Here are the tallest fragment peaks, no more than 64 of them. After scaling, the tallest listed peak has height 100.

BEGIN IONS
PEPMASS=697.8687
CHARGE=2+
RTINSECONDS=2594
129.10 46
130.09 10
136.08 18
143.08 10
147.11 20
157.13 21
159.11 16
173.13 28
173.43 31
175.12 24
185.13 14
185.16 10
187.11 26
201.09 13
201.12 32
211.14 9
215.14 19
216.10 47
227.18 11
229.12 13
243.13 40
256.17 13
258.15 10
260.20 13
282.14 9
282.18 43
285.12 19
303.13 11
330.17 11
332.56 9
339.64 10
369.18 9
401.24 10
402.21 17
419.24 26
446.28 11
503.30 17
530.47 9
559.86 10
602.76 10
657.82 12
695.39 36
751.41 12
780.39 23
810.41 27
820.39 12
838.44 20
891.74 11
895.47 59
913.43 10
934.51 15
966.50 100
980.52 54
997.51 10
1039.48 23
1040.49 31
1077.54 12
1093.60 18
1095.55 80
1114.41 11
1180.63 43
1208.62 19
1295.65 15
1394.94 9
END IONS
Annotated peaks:
mz,ion
129.10,y1-H2O
130.09,y1-NH3
147.11,y1
159.11,a2
187.11,b2
216.10,int(AGS)
260.20,y2
282.18,b3-H2O
330.17,int(SIE)
446.28,y3
503.30,y4
751.41,y6
838.44,y7
895.47,y8
966.50,y9
1077.54,y10-H2O
1095.55,y10
1208.62,y11
1295.65,y12
Proposed peptides:
- VSIEAGSTFGWLK | 99%
PTMs: none | Calculated monoisotopic mass: 1393.7242 Da | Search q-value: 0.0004 | Precursor neutral mass: 1393.723 Da | Residues whose order the peaks leave open: T8-F9

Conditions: The proteins had been digested by trypsin. Fragmentation was carried out by HCD, with Orbitrap Fusion as the instrument.